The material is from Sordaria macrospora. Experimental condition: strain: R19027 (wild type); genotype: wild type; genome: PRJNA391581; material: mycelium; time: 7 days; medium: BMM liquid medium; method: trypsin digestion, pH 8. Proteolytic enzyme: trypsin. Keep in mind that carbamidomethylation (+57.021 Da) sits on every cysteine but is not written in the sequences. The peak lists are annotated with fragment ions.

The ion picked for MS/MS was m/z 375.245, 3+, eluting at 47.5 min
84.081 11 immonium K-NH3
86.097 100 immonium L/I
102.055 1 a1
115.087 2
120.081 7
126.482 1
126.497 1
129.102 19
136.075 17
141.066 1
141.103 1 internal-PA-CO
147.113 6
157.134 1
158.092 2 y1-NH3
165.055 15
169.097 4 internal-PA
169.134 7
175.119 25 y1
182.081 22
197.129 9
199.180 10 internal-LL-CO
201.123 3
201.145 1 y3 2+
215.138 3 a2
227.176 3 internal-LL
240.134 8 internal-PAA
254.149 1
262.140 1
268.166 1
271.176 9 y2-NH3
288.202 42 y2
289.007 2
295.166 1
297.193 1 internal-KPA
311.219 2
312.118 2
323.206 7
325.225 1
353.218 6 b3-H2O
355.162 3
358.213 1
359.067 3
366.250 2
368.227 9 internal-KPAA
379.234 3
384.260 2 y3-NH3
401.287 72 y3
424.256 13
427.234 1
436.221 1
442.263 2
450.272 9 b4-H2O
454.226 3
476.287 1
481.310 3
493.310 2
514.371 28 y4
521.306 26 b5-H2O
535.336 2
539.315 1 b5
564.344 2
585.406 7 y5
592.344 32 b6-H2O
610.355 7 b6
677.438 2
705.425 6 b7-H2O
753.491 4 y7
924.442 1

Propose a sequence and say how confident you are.
ELKPAALLLR [firm, 99%]

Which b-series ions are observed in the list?
b5 and b6.

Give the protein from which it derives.
CCZ1/INTU/HSP4 first Longin domain-containing protein (SMACR_06514, A0A8S8ZAX5), residues 201 to 210.

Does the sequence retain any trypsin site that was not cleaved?
No site was missed.